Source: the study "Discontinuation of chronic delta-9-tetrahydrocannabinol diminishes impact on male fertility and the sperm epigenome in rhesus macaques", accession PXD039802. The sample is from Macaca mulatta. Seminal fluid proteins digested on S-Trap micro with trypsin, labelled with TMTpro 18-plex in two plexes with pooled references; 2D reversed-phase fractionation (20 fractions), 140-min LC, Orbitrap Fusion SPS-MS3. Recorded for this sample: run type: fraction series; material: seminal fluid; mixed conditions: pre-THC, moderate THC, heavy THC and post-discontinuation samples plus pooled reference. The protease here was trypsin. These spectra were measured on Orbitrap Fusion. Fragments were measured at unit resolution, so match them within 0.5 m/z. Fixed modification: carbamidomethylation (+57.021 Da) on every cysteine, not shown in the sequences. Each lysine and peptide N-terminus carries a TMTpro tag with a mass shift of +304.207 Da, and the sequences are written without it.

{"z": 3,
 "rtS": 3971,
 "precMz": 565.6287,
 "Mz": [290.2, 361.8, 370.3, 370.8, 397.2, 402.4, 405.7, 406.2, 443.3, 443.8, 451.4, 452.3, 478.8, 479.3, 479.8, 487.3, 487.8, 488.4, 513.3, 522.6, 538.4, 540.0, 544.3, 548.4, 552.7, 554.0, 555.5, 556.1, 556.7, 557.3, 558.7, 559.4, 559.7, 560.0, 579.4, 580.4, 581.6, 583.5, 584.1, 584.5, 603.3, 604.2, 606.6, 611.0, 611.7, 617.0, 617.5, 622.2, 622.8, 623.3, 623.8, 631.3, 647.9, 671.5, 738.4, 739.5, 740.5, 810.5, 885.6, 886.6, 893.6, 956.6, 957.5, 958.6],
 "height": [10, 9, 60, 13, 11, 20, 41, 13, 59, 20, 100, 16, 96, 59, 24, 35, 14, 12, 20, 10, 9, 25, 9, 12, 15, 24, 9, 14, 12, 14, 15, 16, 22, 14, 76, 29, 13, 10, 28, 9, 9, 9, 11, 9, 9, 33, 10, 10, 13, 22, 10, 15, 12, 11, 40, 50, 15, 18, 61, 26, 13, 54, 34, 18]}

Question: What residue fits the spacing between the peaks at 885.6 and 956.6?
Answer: They sit 71.0 apart, and that matches alanine (A) (residue mass 71.0).

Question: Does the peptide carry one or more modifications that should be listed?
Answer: No, nothing to report.

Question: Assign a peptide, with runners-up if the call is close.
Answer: CCLFACQK
Assignment confidence: 0.99
Competing matches: none in contention

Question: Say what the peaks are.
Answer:
- 451.4: y(1)
- 579.4: y(2)
- 739.5: y(3)
- 370.3: y(3)^2+
- 810.5: y(4)
- 405.7: y(4)^2+
- 738.4: b(3)
- 885.6: b(4)
- 443.3: b(4)^2+
- 956.6: b(5)
- 478.8: b(5)^2+
- 558.7: b(6)^2+
- 622.8: b(7)^2+
- 559.7: precursor-H2O^3+
- 452.3: y(1) isotope
- 580.4: y(2) isotope
- 740.5: y(3) isotope
- 886.6: b(4) isotope

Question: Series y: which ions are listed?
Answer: y1, y2, y3 and y4.

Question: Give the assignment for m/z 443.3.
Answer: m/z 443.3 is assigned as b(4)^2+, that is, the first 4 residues (CCLF), charge 2+.

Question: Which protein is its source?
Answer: Putative protease inhibitor WAP8 (EGK_02358, F7HTE2), residues 77 to 84; the same sequence is also encoded elsewhere (other genes: 1).